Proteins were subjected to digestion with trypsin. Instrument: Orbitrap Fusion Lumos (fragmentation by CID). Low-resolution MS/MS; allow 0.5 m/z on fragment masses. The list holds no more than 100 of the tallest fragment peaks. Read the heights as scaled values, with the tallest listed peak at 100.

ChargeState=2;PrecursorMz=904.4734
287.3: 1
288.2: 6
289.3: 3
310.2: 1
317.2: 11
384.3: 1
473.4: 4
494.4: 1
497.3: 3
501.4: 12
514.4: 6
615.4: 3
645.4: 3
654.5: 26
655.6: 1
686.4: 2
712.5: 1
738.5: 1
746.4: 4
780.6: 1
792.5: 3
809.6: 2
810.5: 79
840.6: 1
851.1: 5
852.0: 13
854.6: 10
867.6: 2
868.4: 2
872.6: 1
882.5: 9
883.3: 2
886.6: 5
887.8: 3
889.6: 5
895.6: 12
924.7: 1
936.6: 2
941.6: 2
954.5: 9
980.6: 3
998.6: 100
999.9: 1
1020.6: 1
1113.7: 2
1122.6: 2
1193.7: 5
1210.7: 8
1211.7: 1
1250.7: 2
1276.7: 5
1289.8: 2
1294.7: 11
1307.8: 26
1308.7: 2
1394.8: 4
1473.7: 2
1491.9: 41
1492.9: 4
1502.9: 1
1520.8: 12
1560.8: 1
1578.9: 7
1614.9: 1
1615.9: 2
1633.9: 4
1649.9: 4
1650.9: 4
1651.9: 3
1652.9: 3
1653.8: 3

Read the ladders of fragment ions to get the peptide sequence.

Precursor m/z 904.4734 at 2+ works out to 1806.932 Da neutral mass.

The y ions, taken from the C-terminus, build up from water plus a proton (19.018):
y2 288.2: +269.2 = a gap consistent with L/I + R
y4 514.4: +226.2 = a gap consistent with E + P, or L/I + L/I
y5 615.4: +101.0 = T
y6 686.4: +71.0 = A
y8 854.6: +168.2 = a gap consistent with A + P
y9 941.6: +87.0 = S
y10 998.6: +57.0 = G
y12 1210.7: +212.1 = a gap consistent with D + P, or L/I + V
y13 1307.8: +97.1 = P
y14 1394.8: +87.0 = S
y15 1491.9: +97.1 = P
From: last y ion; to: whole peptide (MH+); difference: 316.0 = S with the terminal +229.16

b series, read from the N-terminus, starting from a proton (1.007):
b1 317.2: +316.2 = S with the terminal +229.16
b3 501.4: +184.2 = a gap consistent with A + L/I, or P + S
b 810.5: +309.1 = an unassigned stretch
b 867.6: +57.1 = G
b 954.5: +86.9 = S
b 1122.6: +168.1 = a gap consistent with A + P
b 1294.7: +172.1 = a gap consistent with A + T, or D + G
b 1520.8: +226.1 = a gap consistent with E + P, or L/I + L/I
b 1633.9: +113.1 = L/I
Beyond the last b ion, up to the whole peptide (MH+, less water): 156.0 = R

What the steps support is [TMT6plex]-SPSP[gap 212.1]GS[gap 168.1]AT[gap 226.1]LR; they leave the rest open. L stands for leucine or isoleucine, which have the same mass.

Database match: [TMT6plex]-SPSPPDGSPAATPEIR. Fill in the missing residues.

212.1: PD, 212.080 by calculation
168.1: PA, 168.090 by calculation
226.1: PE, 226.095 by calculation
Calculated mass 1806.931 Da; observed 1806.932 Da.

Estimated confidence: 0.99
Peak annotations: {"998.6": "y10", "810.5": "b6", "1491.9": "y15", "1307.8": "y13", "654.5": "y13++", "501.4": "b3", "1520.8": "b14", "895.6": "precursor-H2O++", "1294.7": "b12", "317.2": "b1", "854.6": "y8", "954.5": "b8", "1210.7": "y12", "514.4": "y4", "288.2": "y2", "1276.7": "b12-H2O", "1633.9": "b15", "1394.8": "y14", "746.4": "y15++", "473.4": "a3", "792.5": "b6-H2O", "645.4": "y13-H2O++", "980.6": "y10-H2O", "615.4": "y5", "497.3": "y4-NH3", "1473.7": "y15-H2O", "867.6": "b7", "1308.7": "y13 isotope", "1289.8": "y13-H2O", "941.6": "y9", "1122.6": "b10", "686.4": "y6", "868.4": "b7 isotope", "1615.9": "b15-H2O", "1211.7": "y12 isotope", "1502.9": "b14-H2O"}